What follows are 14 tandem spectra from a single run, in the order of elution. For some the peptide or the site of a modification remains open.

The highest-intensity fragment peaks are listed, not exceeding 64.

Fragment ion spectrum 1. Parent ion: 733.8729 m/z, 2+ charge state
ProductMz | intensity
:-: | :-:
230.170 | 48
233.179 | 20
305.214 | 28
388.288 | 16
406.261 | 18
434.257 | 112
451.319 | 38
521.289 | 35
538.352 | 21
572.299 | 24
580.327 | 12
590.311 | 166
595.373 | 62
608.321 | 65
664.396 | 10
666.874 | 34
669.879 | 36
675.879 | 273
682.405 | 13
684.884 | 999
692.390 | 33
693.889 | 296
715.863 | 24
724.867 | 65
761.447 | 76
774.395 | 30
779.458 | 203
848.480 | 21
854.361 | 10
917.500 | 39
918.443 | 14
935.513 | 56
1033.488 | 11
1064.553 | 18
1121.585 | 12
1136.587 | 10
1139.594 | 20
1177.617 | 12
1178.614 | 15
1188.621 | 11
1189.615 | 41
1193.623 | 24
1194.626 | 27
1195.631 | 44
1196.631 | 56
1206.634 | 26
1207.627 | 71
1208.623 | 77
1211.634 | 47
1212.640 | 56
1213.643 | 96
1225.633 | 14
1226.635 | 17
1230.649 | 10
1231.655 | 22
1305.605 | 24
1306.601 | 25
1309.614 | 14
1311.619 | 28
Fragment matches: [(305.214, "cleaved tag"), (406.261, "a(1)"), (434.257, "b(1)"), (451.319, "y(1)"), (521.289, "b(2)"), (538.352, "y(2)"), (590.311, "b(3)-H3PO4"), (595.373, "y(3)"), (664.396, "y(4)-H2O"), (682.405, "y(4)"), (684.884, "parent-H3PO4++"), (724.867, "parent-H2O++"), (761.447, "y(5)-H2O"), (774.395, "b(5)-H3PO4"), (779.458, "y(5)"), (848.480, "y(6)-H3PO4"), (854.361, "b(5)-H2O"), (918.443, "b(7)-H3PO4"), (935.513, "y(7)-H3PO4"), (1033.488, "y(7)")]
Interpretation: (+304.21)-ESS(+79.97)PSGSK(+304.21)
Match confidence: 98%

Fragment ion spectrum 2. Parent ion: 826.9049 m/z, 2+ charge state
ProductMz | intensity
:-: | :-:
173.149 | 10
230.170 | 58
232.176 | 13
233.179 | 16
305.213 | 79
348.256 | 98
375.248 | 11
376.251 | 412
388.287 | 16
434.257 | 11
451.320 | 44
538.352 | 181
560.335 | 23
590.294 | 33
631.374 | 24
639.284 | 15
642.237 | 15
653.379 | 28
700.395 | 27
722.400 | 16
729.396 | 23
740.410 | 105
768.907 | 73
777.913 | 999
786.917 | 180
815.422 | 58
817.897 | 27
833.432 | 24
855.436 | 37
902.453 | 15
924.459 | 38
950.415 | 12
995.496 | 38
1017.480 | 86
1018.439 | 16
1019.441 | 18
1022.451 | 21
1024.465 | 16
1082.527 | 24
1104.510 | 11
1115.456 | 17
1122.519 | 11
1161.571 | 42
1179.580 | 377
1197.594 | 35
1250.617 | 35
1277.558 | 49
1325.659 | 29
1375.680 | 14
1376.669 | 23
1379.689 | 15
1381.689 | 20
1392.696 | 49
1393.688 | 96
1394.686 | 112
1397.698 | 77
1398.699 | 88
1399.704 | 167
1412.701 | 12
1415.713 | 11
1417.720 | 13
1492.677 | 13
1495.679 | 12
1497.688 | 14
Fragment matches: [(305.213, "cleaved tag"), (348.256, "a(1)"), (376.251, "b(1)"), (451.320, "y(1)"), (538.352, "y(2)"), (560.335, "b(3)"), (590.294, "y(9)-H3PO4++"), (631.374, "b(4)"), (639.284, "y(9)++"), (653.379, "y(3)"), (700.395, "b(5)-H3PO4"), (722.400, "y(4)-H2O"), (740.410, "y(4)"), (777.913, "parent-H3PO4++"), (815.422, "b(6)-H3PO4"), (817.897, "parent-H2O++"), (855.436, "y(5)"), (902.453, "b(7)-H3PO4"), (924.459, "y(6)-H3PO4"), (995.496, "y(7)-H3PO4"), (1017.480, "b(8)-H3PO4"), (1082.527, "y(8)-H3PO4"), (1104.510, "b(9)-H3PO4"), (1115.456, "b(8)"), (1179.580, "y(9)-H3PO4"), (1277.558, "y(9)")]
Interpretation: (+304.21)-APSAS(+79.97)DSDSK(+304.21)
Match confidence: 98%

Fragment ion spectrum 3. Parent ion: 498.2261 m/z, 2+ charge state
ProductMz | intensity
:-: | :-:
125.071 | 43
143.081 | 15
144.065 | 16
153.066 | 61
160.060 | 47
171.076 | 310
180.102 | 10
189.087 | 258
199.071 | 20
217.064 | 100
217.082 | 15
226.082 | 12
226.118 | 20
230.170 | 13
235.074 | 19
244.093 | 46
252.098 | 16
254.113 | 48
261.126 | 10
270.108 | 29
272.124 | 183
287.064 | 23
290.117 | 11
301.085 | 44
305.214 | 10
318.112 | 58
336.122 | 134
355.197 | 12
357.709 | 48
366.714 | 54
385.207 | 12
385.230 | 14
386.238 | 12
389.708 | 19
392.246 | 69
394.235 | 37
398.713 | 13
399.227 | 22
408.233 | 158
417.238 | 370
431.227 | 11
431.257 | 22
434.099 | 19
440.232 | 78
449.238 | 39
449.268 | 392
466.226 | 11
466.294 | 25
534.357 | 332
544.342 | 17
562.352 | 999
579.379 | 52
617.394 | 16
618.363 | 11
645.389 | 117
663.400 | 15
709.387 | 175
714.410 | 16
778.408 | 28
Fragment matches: no ion series assigned
Interpretation: unknown

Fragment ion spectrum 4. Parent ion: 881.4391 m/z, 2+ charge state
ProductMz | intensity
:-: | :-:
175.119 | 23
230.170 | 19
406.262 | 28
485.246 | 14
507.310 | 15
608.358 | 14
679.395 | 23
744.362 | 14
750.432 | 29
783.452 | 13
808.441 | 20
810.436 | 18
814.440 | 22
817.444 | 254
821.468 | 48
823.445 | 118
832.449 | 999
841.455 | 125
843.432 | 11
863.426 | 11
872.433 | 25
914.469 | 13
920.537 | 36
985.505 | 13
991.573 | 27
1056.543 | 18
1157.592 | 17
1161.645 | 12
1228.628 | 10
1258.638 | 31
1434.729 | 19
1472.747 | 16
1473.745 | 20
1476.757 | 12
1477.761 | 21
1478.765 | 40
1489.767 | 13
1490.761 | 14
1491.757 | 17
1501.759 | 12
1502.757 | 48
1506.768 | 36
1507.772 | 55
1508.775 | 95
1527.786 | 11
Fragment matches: [(175.119, "y(1)"), (406.262, "b(1)"), (485.246, "y(5)-H3PO4"), (507.310, "b(2)"), (608.358, "b(3)"), (679.395, "b(4)"), (744.362, "y(8)-H3PO4"), (750.432, "b(5)"), (821.468, "b(6)"), (832.449, "parent-H3PO4++"), (843.432, "y(9)-H3PO4"), (872.433, "parent-H2O++"), (914.469, "y(10)-H3PO4"), (920.537, "b(7)"), (985.505, "y(11)-H3PO4"), (991.573, "b(8)"), (1056.543, "y(12)-H3PO4"), (1157.592, "y(13)-H3PO4"), (1161.645, "b(10)-H2O"), (1258.638, "y(14)-H3PO4")]
Interpretation: (+304.21)-TTTAAAVASTGPS(+79.97)SR
Match confidence: 40%
Competing matches: (+304.21)-TTTAAAVASTGPSS(+79.97)R, 35%; (+304.21)-TTTAAAVAS(+79.97)TGPSSR, 10%; (+304.21)-TTTAAAVAST(+79.97)GPSSR, 10%
Positional isomers that this scan does not fully resolve.

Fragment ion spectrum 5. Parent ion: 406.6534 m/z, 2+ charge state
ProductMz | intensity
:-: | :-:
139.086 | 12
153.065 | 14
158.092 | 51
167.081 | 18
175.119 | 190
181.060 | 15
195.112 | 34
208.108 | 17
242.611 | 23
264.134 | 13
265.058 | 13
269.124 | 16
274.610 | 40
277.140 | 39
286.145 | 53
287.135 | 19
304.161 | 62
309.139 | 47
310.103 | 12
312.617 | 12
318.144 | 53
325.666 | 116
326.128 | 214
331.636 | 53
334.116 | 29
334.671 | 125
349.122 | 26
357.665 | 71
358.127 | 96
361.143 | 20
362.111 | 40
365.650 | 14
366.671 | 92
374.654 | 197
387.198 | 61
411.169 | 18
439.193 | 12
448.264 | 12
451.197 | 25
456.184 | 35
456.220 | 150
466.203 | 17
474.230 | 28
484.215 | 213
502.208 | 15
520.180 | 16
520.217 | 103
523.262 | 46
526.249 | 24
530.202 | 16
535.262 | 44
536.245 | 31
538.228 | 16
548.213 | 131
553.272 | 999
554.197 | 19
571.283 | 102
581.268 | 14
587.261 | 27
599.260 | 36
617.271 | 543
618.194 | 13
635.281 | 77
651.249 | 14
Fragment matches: no ion series assigned
Interpretation: unknown

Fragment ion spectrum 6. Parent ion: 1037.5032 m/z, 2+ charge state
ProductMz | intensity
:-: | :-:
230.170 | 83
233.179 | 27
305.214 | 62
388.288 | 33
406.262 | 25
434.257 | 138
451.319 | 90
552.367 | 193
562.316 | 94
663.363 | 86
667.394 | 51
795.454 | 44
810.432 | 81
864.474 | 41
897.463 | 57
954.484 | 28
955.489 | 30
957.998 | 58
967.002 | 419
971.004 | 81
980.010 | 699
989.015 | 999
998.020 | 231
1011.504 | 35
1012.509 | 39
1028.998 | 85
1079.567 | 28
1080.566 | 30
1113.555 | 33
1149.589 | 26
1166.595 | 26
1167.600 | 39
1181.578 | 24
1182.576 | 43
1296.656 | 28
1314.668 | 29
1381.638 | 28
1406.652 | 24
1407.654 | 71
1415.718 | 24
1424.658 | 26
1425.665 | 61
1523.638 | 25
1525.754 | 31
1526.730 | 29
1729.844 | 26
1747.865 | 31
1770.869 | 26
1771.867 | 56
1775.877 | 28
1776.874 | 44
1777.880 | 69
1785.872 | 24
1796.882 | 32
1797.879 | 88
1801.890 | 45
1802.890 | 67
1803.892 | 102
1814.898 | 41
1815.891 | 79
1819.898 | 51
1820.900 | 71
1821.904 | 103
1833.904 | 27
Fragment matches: [(305.214, "cleaved tag"), (406.262, "a(1)"), (434.257, "b(1)"), (451.319, "y(1)"), (552.367, "y(2)"), (562.316, "b(2)"), (663.363, "b(3)"), (667.394, "y(3)"), (795.454, "y(4)"), (810.432, "b(4)"), (864.474, "y(5)-H3PO4"), (897.463, "b(5)"), (954.484, "b(6)"), (955.489, "b(6) M+1"), (1011.504, "b(7)"), (1012.509, "b(7) M+1"), (1028.998, "parent-NH3++"), (1079.567, "y(8)-H3PO4"), (1080.566, "y(8)-H3PO4 M+1"), (1166.595, "y(9)-H3PO4"), (1181.578, "b(9)-H3PO4"), (1424.658, "b(11)-H3PO4")]
Interpretation: (+304.21)-EQTFSGGTS(+79.97)QDTK(+304.21)
Match confidence: 95%
Competing matches: (+304.21)-EQTFSGGT(+79.97)SQDTK(+304.21), 5%
Positional isomers that this scan does not fully resolve.

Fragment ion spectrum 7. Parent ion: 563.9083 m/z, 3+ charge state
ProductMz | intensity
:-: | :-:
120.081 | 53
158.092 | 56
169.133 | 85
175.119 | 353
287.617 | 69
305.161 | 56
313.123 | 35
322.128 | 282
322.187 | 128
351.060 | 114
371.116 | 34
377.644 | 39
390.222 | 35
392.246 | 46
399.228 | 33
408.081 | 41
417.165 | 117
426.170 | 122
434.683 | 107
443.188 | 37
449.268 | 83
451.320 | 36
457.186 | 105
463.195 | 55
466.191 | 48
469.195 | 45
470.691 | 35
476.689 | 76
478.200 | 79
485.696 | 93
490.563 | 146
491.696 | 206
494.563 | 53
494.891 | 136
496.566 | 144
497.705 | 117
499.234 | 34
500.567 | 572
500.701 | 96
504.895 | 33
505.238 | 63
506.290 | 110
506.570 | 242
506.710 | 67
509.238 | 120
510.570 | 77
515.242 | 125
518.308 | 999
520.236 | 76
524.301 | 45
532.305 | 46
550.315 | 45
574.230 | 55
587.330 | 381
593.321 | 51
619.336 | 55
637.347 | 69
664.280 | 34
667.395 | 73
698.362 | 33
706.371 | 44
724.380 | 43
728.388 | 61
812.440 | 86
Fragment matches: no ion series assigned
Interpretation: no confident match

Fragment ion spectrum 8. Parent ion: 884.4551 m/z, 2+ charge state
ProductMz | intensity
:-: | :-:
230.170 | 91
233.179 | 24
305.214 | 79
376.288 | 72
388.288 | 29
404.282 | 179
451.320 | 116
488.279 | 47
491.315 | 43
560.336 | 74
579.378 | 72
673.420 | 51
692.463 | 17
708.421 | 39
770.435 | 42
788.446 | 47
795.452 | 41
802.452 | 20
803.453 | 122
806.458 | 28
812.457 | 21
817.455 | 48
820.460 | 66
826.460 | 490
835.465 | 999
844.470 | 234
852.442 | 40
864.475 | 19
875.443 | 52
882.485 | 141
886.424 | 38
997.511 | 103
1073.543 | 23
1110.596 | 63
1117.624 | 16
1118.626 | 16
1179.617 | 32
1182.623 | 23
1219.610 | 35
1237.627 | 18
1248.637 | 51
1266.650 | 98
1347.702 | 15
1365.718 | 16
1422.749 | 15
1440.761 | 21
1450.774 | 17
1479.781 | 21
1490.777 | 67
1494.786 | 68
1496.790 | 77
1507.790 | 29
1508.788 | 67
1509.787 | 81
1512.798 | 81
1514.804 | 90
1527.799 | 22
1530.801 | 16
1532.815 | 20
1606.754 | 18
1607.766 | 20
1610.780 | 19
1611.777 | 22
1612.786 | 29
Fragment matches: [(305.214, "cleaved tag"), (376.288, "a(1)"), (404.282, "b(1)"), (451.320, "y(1)"), (491.315, "b(2)"), (560.336, "b(3)-H3PO4"), (579.378, "y(2)"), (673.420, "b(4)-H3PO4"), (708.421, "y(3)"), (788.446, "b(5)-H3PO4"), (795.452, "y(4)"), (835.465, "parent-H3PO4++"), (864.475, "y(5)-H2O"), (875.443, "parent-H2O++"), (882.485, "y(5)"), (886.424, "b(5)"), (997.511, "y(6)"), (1110.596, "y(7)"), (1179.617, "y(8)-H3PO4"), (1219.610, "b(9)-H3PO4"), (1266.650, "y(9)-H3PO4")]
Interpretation: (+304.21)-VSS(+79.97)IDSSEQK(+304.21)
Match confidence: 99%

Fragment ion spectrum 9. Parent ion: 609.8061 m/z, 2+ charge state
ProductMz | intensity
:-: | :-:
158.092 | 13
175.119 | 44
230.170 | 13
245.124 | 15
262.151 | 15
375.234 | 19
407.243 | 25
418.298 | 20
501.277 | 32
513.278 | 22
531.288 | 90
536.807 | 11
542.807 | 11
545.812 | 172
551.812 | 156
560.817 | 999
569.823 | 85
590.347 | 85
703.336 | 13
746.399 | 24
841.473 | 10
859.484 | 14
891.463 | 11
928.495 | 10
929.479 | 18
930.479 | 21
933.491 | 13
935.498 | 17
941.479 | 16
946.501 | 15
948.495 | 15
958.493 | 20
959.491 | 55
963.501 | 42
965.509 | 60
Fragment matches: [(158.092, "y(1)-NH3"), (175.119, "y(1)"), (245.124, "y(2)-NH3"), (262.151, "y(2)"), (375.234, "y(3)"), (418.298, "b(1)"), (531.288, "y(5)-H3PO4"), (560.817, "parent-H3PO4++"), (590.347, "b(3)"), (703.336, "y(7)-H3PO4"), (746.399, "b(5)-H3PO4"), (859.484, "b(6)-H3PO4")]
Interpretation: (+304.21)-LGDSS(+79.97)LSR
Match confidence: 50%
Competing matches: (+304.21)-LGDS(+79.97)SLSR, 45%
Positional isomers that this scan does not fully resolve.

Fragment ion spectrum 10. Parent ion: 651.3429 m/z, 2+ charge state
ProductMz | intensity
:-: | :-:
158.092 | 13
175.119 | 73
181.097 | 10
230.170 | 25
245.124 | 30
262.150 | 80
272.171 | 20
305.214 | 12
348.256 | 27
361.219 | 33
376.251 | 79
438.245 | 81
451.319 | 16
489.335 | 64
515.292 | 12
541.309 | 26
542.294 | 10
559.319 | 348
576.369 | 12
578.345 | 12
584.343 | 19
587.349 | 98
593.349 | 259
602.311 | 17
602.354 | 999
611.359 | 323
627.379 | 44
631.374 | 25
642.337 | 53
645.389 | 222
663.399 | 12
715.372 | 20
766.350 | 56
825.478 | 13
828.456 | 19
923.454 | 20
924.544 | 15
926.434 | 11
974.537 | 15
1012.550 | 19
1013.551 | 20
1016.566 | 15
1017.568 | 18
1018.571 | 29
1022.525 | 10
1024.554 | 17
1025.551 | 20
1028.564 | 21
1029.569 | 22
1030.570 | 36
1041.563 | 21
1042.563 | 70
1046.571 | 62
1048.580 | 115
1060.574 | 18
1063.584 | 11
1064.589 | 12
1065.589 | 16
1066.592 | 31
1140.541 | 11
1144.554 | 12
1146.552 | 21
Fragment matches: [(158.092, "y(1)-NH3"), (175.119, "y(1)"), (245.124, "y(2)-NH3"), (262.150, "y(2)"), (305.214, "cleaved tag"), (348.256, "a(1)"), (361.219, "y(3)"), (376.251, "b(1)"), (489.335, "b(2)"), (541.309, "y(5)-H2O"), (542.294, "y(5)-NH3"), (559.319, "y(5)"), (576.369, "b(3)"), (602.354, "parent-H3PO4++"), (642.337, "parent-H2O++"), (645.389, "b(4)-H3PO4"), (715.372, "y(7)-H3PO4"), (828.456, "y(8)-H3PO4"), (923.454, "b(6)-H2O"), (926.434, "y(8)"), (1022.525, "b(7)-H2O")]
Interpretation: (+304.21)-AISS(+79.97)PTVSR
Match confidence: 99%

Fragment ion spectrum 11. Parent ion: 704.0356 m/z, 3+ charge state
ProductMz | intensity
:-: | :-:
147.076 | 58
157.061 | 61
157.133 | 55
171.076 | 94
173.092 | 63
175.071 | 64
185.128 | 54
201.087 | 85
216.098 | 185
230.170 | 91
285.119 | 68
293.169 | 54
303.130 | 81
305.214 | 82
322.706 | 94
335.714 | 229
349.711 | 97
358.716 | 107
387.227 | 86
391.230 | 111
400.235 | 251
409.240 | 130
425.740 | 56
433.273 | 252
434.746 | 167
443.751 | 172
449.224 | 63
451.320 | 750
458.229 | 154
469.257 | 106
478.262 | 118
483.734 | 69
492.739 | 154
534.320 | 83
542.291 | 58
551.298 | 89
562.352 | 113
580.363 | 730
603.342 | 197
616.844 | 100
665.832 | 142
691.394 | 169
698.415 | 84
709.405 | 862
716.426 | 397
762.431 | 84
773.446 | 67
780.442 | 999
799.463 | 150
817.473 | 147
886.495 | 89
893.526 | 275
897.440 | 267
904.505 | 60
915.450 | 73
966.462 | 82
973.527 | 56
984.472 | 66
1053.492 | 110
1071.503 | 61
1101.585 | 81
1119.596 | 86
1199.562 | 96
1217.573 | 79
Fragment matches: [(147.076, "int SS-CO"), (157.061, "int SS-H2O"), (157.133, "int LA-CO"), (173.092, "int AE-CO"), (175.071, "int SS"), (185.128, "int LA"), (201.087, "int AE"), (216.098, "int SQ"), (285.119, "int SSQ-H2O"), (303.130, "int SSQ"), (305.214, "cleaved tag"), (433.273, "b(1)"), (451.320, "y(1)"), (534.320, "b(2)"), (562.352, "y(2)-H2O"), (580.363, "y(2)"), (603.342, "b(3)-H3PO4"), (691.394, "y(3)-H2O"), (709.405, "y(3)"), (716.426, "b(4)-H3PO4"), (762.431, "y(4)-H2O"), (780.442, "y(4)"), (817.473, "b(5)-H3PO4"), (893.526, "y(5)"), (897.440, "b(5)-H2O"), (904.505, "b(6)-H3PO4"), (915.450, "b(5)"), (984.472, "b(6)-H2O"), (1071.503, "b(7)-H2O"), (1119.596, "b(8)-H3PO4"), (1199.562, "b(8)-H2O"), (1217.573, "b(8)")]
Interpretation: (+304.21)-QTS(+79.97)LTSSQLAEEK(+304.21)
Match confidence: 98%

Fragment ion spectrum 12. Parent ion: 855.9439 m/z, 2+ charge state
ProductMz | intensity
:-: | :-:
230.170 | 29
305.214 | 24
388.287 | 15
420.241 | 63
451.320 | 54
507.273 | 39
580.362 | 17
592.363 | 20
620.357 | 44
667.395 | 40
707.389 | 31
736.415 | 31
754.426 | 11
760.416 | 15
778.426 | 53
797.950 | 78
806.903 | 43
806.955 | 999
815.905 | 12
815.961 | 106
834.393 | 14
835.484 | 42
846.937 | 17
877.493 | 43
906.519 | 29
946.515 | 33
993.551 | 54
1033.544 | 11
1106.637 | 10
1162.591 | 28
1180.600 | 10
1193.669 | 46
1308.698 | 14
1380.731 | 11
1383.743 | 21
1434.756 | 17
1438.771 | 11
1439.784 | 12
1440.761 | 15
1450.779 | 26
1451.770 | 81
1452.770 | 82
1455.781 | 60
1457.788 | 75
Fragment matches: [(305.214, "cleaved tag"), (420.241, "b(1)"), (451.320, "y(1)"), (507.273, "b(2)"), (580.362, "y(2)"), (592.363, "a(3)"), (620.357, "b(3)"), (667.395, "y(3)"), (707.389, "b(4)"), (736.415, "y(4)-H3PO4"), (760.416, "b(5)-H2O"), (778.426, "b(5)"), (806.955, "parent-H3PO4++"), (834.393, "y(4)"), (835.484, "y(5)-H3PO4"), (846.937, "parent-H2O++"), (877.493, "b(6)"), (906.519, "y(6)-H3PO4"), (946.515, "b(7)-H3PO4"), (993.551, "y(7)-H3PO4"), (1033.544, "b(8)-H3PO4"), (1106.637, "y(8)-H3PO4"), (1162.591, "b(9)-H3PO4"), (1193.669, "y(9)-H3PO4")]
Interpretation: (+304.21)-DSISAVS(+79.97)SEK(+304.21)
Match confidence: 98%

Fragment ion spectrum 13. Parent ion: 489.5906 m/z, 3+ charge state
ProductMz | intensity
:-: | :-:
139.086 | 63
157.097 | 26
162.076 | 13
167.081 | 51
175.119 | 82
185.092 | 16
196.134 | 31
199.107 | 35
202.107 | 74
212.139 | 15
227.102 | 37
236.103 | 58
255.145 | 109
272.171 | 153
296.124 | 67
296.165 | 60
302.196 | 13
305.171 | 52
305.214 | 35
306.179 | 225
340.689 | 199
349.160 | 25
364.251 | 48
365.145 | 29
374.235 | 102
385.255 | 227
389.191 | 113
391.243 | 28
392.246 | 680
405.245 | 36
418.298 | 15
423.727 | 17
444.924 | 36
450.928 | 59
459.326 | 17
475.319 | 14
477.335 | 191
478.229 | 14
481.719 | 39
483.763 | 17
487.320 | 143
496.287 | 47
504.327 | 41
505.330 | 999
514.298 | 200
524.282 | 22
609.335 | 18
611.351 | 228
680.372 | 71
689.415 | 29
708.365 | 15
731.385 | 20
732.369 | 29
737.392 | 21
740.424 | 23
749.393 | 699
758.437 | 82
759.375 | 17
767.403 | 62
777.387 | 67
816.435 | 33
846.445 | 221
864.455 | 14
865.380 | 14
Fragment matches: [(157.097, "int PS-CO"), (167.081, "int PS-H2O"), (175.119, "y(1)"), (185.092, "int PS"), (199.107, "int PE-CO"), (227.102, "int PE"), (255.145, "y(2)-NH3"), (272.171, "y(2)"), (305.214, "cleaved tag"), (306.179, "y(5)++"), (340.689, "y(6)-H3PO4++"), (364.251, "a(1)"), (385.255, "y(3)"), (392.246, "b(1)"), (477.335, "a(2)"), (481.719, "y(8)++"), (487.320, "b(2)-H2O"), (496.287, "y(4)-H2O"), (505.330, "b(2)"), (514.298, "y(4)"), (611.351, "y(5)"), (680.372, "y(6)-H3PO4"), (689.415, "b(4)"), (758.437, "b(5)-H3PO4"), (767.403, "y(7)-H3PO4"), (864.455, "y(8)-H3PO4"), (865.380, "y(7)")]
Interpretation: (+304.21)-SLPSS(+79.97)PELPR
Match confidence: 99%

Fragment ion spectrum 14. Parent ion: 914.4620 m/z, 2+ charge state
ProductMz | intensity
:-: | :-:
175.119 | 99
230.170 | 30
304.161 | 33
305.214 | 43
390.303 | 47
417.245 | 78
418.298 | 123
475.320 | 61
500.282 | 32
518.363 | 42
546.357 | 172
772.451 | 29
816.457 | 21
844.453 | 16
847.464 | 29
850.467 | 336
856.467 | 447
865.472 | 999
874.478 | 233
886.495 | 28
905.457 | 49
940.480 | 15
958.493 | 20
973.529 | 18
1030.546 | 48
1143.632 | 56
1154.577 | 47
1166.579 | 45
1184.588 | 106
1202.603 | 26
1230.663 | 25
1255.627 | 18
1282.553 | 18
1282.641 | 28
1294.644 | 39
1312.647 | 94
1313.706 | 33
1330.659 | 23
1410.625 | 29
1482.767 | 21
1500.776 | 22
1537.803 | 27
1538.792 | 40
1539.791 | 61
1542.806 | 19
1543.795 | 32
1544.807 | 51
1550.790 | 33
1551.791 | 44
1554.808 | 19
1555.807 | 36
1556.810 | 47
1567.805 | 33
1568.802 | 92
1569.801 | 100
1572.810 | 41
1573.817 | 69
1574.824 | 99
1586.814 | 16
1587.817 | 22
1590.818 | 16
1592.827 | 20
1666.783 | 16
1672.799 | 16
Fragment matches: [(175.119, "y(1)"), (304.161, "y(2)"), (305.214, "cleaved tag"), (390.303, "a(1)"), (417.245, "y(3)"), (418.298, "b(1)"), (475.320, "b(2)"), (500.282, "y(4)-H3PO4"), (518.363, "a(3)"), (546.357, "b(3)"), (772.451, "b(5)"), (844.453, "y(8)-H3PO4"), (865.472, "parent-H3PO4++"), (886.495, "b(6)"), (905.457, "parent-H2O++"), (958.493, "y(9)-H3PO4"), (973.529, "b(7)"), (1030.546, "b(8)"), (1143.632, "b(9)"), (1184.588, "y(11)-H3PO4"), (1230.663, "b(10)"), (1255.627, "y(12)-H3PO4"), (1312.647, "y(13)-H3PO4"), (1313.706, "b(11)-H3PO4"), (1410.625, "y(13)")]
Interpretation: (+304.21)-LGAPENSGIST(+79.97)LER
Match confidence: 95%

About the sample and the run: The sample under study is from Homo sapiens. Experimental condition: run type: fraction series; extract: Fe-NTA phosphopeptide enrichment; fraction: 2. Digestion enzyme: trypsin. Mass spectrometer Orbitrap Ascend, fragmentation HCD.